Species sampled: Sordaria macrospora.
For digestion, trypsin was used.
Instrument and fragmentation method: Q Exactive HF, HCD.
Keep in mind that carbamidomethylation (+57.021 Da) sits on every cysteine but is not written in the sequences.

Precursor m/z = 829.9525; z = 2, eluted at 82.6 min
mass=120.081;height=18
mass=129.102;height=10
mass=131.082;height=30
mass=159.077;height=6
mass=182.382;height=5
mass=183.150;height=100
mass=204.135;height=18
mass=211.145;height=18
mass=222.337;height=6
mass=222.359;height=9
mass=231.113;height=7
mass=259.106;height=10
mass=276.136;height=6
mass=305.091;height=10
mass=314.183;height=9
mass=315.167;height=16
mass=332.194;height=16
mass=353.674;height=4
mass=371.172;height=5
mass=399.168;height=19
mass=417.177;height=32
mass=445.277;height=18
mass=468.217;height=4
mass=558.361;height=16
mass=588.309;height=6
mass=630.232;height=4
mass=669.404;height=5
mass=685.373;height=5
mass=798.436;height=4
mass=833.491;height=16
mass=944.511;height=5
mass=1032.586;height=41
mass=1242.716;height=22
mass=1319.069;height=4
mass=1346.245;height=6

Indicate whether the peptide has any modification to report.
Yes - cyclisation to pyroglutamate on the N-terminus.

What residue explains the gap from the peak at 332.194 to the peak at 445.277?
Spacing 113.083 -> leucine or isoleucine (L/I), residue mass 113.084.

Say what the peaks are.
204.135 y2
332.194 y3
445.277 y4
558.361 y5
833.491 y7
1032.586 y9
1242.716 y11
259.106 b2
417.177 b4
129.102 y1-H2O
314.183 y3-H2O
315.167 y3-NH3
669.404 y6-NH3
944.511 y8-NH3
399.168 b4-H2O
231.113 a2
131.082 GT-CO internal
159.077 GT internal
183.150 PI-CO internal
211.145 PI internal
276.136 QF internal
120.081 imm F

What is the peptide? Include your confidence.
[-17.0265]-QFGTPIAQFQLLQGK
Certainty: firm, 99%

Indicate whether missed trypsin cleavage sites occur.
No missed cleavages.

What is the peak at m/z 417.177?
At m/z 417.177 the ion is b4, which denotes the first 4 residues (QFGT), charge 1+.